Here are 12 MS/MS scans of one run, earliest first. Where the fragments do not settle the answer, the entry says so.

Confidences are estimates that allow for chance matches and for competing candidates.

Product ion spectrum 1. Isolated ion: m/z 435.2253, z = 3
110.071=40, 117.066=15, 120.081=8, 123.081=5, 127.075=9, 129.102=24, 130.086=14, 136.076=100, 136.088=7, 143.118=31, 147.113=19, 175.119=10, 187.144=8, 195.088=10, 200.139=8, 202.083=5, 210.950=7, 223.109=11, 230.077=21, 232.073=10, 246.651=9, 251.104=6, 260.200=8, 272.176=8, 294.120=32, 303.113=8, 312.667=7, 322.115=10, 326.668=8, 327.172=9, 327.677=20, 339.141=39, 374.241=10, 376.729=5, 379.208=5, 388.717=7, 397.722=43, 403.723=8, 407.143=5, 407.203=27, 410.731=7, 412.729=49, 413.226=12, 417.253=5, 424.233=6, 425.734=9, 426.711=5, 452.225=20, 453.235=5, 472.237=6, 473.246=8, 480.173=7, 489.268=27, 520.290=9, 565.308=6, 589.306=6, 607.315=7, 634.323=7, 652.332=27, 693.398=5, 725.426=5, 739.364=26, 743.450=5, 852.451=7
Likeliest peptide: (cam)-SGHILSYDNIK
Estimated probability: 0.70
Alternative assignments: n/a
Fragment ions: 147.11 = y1, 260.20 = y2, 374.24 = y3, 489.27 = y4, 739.36 = y6, 852.45 = y7, 202.08 = b2, 339.14 = b3, 452.23 = b4, 565.31 = b5, 652.33 = b6, 326.67 = b6++, 129.10 = y1-H2O, 130.09 = y1-NH3, 472.24 = y4-NH3, 634.32 = b6-H2O, 117.07 = a1, 424.23 = a4, 195.09 = internal GH, 223.11 = internal SY-CO, 230.08 = internal DN, 251.10 = internal SY, 480.17 = internal SYDN, 110.07 = immonium H, 136.08 = immonium Y

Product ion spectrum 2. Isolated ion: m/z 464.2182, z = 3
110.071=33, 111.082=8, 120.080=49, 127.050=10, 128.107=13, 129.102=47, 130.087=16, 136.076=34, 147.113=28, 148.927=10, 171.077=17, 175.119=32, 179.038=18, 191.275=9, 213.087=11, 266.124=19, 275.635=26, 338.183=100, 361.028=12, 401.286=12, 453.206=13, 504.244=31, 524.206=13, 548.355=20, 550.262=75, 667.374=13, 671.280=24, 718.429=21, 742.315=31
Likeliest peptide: HQQ(deam)EFAVPDYR
Estimated probability: 0.95
Alternative assignments: n/a
Fragment ions: 175.12 = y1, 338.18 = y2, 453.21 = y3, 550.26 = y4, 275.64 = y4++, 266.12 = b2, 524.21 = b4, 671.28 = b5, 742.32 = b6, 213.09 = internal PD, 110.07 = immonium H, 120.08 = immonium F, 136.08 = immonium Y

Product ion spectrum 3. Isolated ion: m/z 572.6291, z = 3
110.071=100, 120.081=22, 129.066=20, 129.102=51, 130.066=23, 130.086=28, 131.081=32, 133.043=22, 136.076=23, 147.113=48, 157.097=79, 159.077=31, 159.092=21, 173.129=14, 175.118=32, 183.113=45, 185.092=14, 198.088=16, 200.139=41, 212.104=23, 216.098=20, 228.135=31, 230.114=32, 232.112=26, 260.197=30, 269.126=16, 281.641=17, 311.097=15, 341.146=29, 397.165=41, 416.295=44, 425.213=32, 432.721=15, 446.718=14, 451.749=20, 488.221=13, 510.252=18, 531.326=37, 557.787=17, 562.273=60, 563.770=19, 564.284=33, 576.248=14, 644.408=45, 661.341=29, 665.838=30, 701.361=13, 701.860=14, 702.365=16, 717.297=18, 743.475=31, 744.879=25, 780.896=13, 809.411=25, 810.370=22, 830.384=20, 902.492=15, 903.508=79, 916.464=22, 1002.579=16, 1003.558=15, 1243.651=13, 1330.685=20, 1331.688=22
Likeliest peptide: VGASASD(-h2o)GSVC(cam)VLDLRK
Estimated probability: 0.55
Alternative assignments: VGASASDGS(-h2o)VC(cam)VLDLRK (0.30)
Fragment ions for the leading candidate: 147.11 = y1, 416.30 = y3, 531.33 = y4, 644.41 = y5, 743.48 = y6, 903.51 = y7, 1002.58 = y8, 1243.65 = y11, 1330.69 = y12, 665.84 = y12++, 701.36 = y13++, 744.88 = y14++, 157.10 = b2, 228.14 = b3, 130.09 = y1-NH3, 129.10 = a2, 200.14 = a3, 198.09 = internal GAS-H2O, 212.10 = internal ASA-H2O, 216.10 = internal GAS, 230.11 = internal ASA, 341.15 = internal D(-h2o)GSV, 488.22 = internal C(cam)VLD, 133.04 = immonium C(cam), 701.86 = y13++ 13C, 702.37 = y13++ 13C2, 1331.69 = y12 13C

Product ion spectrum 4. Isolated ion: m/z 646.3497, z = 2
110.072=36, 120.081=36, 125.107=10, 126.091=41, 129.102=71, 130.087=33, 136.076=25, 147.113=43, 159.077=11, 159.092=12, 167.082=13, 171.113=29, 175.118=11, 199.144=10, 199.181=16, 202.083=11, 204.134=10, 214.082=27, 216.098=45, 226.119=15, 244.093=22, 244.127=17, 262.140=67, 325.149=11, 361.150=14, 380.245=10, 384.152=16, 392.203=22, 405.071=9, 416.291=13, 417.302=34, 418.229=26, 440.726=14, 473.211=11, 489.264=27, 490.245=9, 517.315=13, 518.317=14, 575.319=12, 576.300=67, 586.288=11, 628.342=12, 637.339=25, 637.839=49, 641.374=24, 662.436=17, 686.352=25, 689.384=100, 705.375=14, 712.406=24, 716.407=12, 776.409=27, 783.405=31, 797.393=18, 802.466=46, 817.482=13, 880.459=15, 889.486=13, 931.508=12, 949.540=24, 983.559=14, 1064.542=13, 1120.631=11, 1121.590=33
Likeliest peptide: (carb)-KGNFILSAGVDK
Estimated probability: 0.45
Alternative assignments: n/a
Fragment ions: 147.11 = y1, 262.14 = y2, 418.23 = y4, 489.26 = y5, 576.30 = y6, 689.38 = y7, 802.47 = y8, 949.54 = y9, 490.25 = b4, 716.41 = b6, 931.51 = b9, 129.10 = y1-H2O, 130.09 = y1-NH3, 244.13 = y2-H2O, 473.21 = b4-NH3, 586.29 = b5-NH3, 637.34 = precursor-H2O++, 637.84 = precursor-NH3++, 159.08 = internal SA, 216.10 = internal SAG, 120.08 = immonium F

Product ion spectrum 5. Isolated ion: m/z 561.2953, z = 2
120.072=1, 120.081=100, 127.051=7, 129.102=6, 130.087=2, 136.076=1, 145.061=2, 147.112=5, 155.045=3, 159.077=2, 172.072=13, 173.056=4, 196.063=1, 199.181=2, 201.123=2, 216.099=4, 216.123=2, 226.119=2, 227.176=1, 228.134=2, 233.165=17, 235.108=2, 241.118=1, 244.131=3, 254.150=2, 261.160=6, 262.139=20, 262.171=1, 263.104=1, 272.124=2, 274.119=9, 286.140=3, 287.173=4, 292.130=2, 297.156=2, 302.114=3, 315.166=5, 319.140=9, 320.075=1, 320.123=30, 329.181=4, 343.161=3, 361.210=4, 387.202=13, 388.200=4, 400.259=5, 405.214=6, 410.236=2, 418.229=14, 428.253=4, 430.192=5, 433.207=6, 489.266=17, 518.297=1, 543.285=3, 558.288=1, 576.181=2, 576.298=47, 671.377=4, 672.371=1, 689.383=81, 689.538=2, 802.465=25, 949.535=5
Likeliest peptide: GN(deam)FILSAGVDK
Estimated probability: 0.98
Alternative assignments: n/a
Fragment ions: 147.11 = y1, 262.14 = y2, 361.21 = y3, 418.23 = y4, 489.27 = y5, 576.30 = y6, 689.38 = y7, 802.47 = y8, 949.54 = y9, 173.06 = b2, 320.12 = b3, 433.21 = b4, 129.10 = y1-H2O, 130.09 = y1-NH3, 244.13 = y2-H2O, 558.29 = y6-H2O, 671.38 = y7-H2O, 155.05 = b2-H2O, 302.11 = b3-H2O, 145.06 = a2, 292.13 = a3, 405.21 = a4, 159.08 = internal SA, 199.18 = internal IL-CO, 201.12 = internal LS, 216.10 = internal SAG, 227.18 = internal IL, 228.13 = internal AGV, 233.17 = internal FI-CO, 235.11 = internal N(deam)F-CO, 261.16 = internal FI, 263.10 = internal N(deam)F, 272.12 = internal GVD, 315.17 = internal SAGV, 329.18 = internal LSAG, 343.16 = internal AGVD, 120.08 = immonium F

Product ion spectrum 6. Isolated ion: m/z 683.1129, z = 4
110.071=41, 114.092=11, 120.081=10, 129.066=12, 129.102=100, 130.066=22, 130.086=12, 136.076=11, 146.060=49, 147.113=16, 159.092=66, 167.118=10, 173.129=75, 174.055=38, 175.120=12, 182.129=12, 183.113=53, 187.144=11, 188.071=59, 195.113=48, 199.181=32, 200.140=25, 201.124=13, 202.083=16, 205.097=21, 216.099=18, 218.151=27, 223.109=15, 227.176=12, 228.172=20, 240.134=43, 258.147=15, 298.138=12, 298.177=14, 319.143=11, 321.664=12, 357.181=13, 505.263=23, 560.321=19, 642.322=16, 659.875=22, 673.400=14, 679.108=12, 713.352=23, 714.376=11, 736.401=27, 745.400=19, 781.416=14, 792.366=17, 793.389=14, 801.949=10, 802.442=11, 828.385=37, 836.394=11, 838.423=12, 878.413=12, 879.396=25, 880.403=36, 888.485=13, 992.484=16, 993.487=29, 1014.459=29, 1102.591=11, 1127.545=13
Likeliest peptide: KGNFILSAGVDK(cam)TTIIWDAHTGEAK
Estimated probability: 0.65
Alternative assignments: n/a
Fragment ions: 147.11 = y1, 218.15 = y2, 505.26 = y5, 642.32 = y6, 321.66 = y6++, 713.35 = y7, 357.18 = y7++, 828.39 = y8, 1014.46 = y9, 1127.55 = y10, 560.32 = b5, 673.40 = b6, 888.49 = b9, 1102.59 = b11, 745.40 = b14++, 801.95 = b15++, 129.10 = y1-H2O, 130.09 = y1-NH3, 200.14 = y2-H2O, 201.12 = y2-NH3, 736.40 = b14-H2O++, 216.10 = internal SAG, 319.14 = internal GNF, 110.07 = immonium H, 120.08 = immonium F, 159.09 = immonium W

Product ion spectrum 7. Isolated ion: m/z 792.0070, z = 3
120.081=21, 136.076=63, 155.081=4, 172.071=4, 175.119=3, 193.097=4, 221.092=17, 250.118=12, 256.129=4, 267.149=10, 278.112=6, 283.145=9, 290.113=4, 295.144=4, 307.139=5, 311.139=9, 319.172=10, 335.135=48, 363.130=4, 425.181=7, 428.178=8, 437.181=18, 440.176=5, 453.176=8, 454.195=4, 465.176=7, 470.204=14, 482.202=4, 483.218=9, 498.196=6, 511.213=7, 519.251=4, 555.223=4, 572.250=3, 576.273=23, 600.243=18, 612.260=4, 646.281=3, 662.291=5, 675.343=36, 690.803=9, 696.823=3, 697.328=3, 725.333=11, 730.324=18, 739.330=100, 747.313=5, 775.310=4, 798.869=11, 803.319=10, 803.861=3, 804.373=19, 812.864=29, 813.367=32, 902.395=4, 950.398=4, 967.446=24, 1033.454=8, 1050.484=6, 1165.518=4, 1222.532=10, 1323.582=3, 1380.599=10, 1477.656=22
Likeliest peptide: YGNYFFPGTGDM(cam)YEVGAESGR
Estimated probability: 0.35
Alternative assignments: YGNYFFPGTGD(cam)MYEVGAESGR (0.15)
Fragment ions for the leading candidate: 175.12 = y1, 319.17 = y3, 519.25 = y5, 576.27 = y6, 675.34 = y7, 967.45 = y9, 221.09 = b2, 335.14 = b3, 498.20 = b4, 775.31 = b6-NH3, 193.10 = a2, 307.14 = a3, 470.20 = a4, 256.13 = internal PGT, 425.18 = internal NYF, 428.18 = internal PGTGD, 482.20 = internal GNYF, 572.25 = internal NYFF, 120.08 = immonium F, 136.08 = immonium Y

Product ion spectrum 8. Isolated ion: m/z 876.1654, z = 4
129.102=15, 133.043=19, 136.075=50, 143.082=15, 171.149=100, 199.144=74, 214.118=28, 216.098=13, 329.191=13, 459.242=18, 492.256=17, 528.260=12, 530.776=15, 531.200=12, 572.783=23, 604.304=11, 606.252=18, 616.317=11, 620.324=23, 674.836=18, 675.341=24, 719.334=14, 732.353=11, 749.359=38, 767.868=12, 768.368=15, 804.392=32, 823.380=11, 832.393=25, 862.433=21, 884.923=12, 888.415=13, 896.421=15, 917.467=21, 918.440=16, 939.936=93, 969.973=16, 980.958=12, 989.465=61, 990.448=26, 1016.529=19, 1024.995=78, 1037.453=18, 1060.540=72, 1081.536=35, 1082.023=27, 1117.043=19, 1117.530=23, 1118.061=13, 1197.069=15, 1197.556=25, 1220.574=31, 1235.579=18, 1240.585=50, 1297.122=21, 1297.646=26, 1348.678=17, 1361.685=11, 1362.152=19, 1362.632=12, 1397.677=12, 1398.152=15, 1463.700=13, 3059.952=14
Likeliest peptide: VVYGGGAAEISC(cam)ALAVSQEADK(cam)C(cam)PTLEQYAMR
Estimated probability: 0.15
Alternative assignments: VVYGGGAAEISC(cam)ALAVSQEAD(cam)KC(cam)PTLEQYAMR (0.05); VVYGGGAAEISC(cam)ALAVSQE(cam)ADKC(cam)PTLEQYAMR (0.05); VVYGGGAAEISC(cam)ALAVSQEADKC(cam)PTLEQYAM(cam)R (0.05)
Fragment ions for the leading candidate: 990.45 = y26+++, 199.14 = b2, 604.30 = b7, 675.34 = b8, 804.39 = b9, 917.47 = b10, 1235.58 = b13, 1348.68 = b14, 1117.53 = b22++, 1197.56 = b23++, 939.94 = y15-H2O++, 1240.59 = y21-H2O++, 171.15 = a2, 732.35 = internal PTLEQY, 133.04 = immonium C(cam), 136.08 = immonium Y

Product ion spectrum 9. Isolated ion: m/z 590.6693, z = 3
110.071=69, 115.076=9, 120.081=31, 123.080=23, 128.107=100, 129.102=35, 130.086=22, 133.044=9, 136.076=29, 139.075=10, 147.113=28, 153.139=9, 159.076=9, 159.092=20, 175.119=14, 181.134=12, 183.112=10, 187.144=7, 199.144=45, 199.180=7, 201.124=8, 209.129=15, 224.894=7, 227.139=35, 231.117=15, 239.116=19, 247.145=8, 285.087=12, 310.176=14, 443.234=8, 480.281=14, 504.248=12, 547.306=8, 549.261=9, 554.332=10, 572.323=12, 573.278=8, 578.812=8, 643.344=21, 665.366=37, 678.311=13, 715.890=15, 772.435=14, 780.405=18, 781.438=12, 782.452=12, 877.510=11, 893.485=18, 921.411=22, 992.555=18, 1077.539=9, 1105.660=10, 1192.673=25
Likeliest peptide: (ac)-LALTHSLVLHYGLYK
Estimated probability: 0.90
Alternative assignments: n/a
Fragment ions: 147.11 = y1, 310.18 = y2, 480.28 = y4, 643.34 = y5, 780.41 = y6, 893.49 = y7, 992.56 = y8, 1192.67 = y10, 715.89 = y12++, 772.44 = y13++, 227.14 = b2, 665.37 = b6, 877.51 = b8, 129.10 = y1-H2O, 130.09 = y1-NH3, 209.13 = b2-H2O, 128.11 = a1, 199.14 = a2, 183.11 = internal SL-H2O, 201.12 = internal SL, 239.12 = internal TH, 110.07 = immonium H, 136.08 = immonium Y

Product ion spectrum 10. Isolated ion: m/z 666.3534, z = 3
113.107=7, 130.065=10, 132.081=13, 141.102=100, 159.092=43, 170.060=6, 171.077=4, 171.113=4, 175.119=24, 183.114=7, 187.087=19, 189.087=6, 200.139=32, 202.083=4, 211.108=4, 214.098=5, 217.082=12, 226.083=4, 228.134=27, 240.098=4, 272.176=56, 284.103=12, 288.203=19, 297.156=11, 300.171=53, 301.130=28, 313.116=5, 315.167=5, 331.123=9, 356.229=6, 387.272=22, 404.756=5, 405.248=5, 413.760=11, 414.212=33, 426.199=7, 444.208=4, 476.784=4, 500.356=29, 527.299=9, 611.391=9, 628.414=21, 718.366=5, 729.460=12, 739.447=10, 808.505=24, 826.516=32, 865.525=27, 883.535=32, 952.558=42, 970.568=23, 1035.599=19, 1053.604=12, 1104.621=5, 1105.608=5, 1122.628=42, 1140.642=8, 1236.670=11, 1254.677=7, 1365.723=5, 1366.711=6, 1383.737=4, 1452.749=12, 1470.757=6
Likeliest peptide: unknown

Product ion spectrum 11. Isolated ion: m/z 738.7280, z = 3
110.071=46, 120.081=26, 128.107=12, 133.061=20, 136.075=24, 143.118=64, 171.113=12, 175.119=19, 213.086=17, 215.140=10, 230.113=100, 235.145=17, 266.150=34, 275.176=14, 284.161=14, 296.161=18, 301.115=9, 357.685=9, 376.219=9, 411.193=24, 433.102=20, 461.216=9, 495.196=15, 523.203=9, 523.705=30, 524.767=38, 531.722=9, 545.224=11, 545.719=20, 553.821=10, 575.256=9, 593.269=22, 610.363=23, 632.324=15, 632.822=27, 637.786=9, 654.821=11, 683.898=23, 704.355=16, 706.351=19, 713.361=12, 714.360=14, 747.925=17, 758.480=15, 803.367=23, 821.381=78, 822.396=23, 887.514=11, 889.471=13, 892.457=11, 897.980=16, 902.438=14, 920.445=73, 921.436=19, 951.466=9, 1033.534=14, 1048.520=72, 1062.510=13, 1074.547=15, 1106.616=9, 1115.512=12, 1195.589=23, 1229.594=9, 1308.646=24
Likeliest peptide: (+26)-KLGGTIDDC(cam)ELVEGLVLTQK
Estimated probability: 0.25
Alternative assignments: n/a
Fragment ions: 275.18 = y2, 376.22 = y3, 758.48 = y7, 887.51 = y8, 1115.51 = b10

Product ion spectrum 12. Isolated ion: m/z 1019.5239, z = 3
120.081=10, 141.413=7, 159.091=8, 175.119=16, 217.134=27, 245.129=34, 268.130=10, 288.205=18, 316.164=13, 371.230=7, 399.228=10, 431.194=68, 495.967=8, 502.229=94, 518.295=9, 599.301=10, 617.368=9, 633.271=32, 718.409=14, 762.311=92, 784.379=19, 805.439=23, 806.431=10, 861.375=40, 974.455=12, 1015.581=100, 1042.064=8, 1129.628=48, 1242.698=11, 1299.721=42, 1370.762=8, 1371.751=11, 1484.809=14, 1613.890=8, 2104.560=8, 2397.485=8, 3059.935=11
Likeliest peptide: (+26)-AFADAMEVIPSTLAENAGLNPISTVTELR
Estimated probability: 0.90
Alternative assignments: n/a
Fragment ions: 175.12 = y1, 288.21 = y2, 518.30 = y4, 617.37 = y5, 718.41 = y6, 805.44 = y7, 1015.58 = y9, 1129.63 = y10, 1242.70 = y11, 1299.72 = y12, 1370.76 = y13, 1484.81 = y14, 1042.06 = y20++, 245.13 = b2, 316.16 = b3, 431.19 = b4, 502.23 = b5, 633.27 = b6, 762.31 = b7, 861.38 = b8, 974.46 = b9, 399.23 = y3-H2O, 217.13 = a2, 599.30 = internal PSTLAE, 120.08 = immonium F

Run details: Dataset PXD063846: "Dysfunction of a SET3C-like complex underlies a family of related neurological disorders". Organism: Mus musculus. The study asks how neurodevelopmental disorder genes TBLR1, ANKRD11 and SETD5 assemble with the NCoR corepressor into a SET3C-like complex, and whether pathogenic missense mutations disrupt it. Tagged wild-type or mutant baits (TBLR1-mCherry in TBLR1-null Flp-In T-REx 293 cells, EGFP-ANKRD11, EGFP-SETD5) were immunoprecipitated in triplicate transfections and co-purifying proteins were identified by mass spectrometry. Immunoprecipitation of tagged baits from transfected human 293 cells; in-gel or FASP trypsin digestion; nanoLC on 50 cm EASY-Spray C18 column, 190 min gradient; Orbitrap Fusion Lumos DDA or Orbitrap Exploris 480 DIA; MaxQuant. Recorded for this sample: strain: Flp-In T-REx 293; material: cells; genotype: TBLR1 knockout; treatment: bait: wild-type TBLR1-mCherry. The protease used was trypsin. The spectra were recorded with HCD fragmentation.